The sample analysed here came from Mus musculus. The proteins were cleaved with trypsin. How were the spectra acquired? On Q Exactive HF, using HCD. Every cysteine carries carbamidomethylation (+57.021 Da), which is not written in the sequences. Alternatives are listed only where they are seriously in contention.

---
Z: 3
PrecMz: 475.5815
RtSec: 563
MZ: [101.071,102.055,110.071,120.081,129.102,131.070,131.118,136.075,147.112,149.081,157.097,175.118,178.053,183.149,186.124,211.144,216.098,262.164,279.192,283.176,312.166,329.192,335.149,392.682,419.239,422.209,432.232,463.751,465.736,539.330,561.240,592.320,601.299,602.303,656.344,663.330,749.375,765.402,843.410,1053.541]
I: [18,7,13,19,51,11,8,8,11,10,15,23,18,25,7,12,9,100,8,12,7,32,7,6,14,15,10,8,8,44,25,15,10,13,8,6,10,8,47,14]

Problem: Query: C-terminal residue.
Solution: Arginine (R).

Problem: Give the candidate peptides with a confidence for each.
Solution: VGSQPLPGKPECR [99%]

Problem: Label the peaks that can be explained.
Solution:
- 175.118: y1 +R
- 335.149: y2 +C
- 561.240: y4 +PE
- 843.410: y7 +PGK
- 422.209: y7^2
- 1053.541: y9 +PL
- 663.330: y12^2 +GSQ
- 157.097: b2 +VG
- 129.102: a2
- 283.176: int. PGK
- 101.071: immonium Q
- 102.055: immonium E

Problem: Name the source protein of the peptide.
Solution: Cancer-related nucleoside-triphosphatase homolog (Ntpcr, Q9CQA9), residues 65 to 77.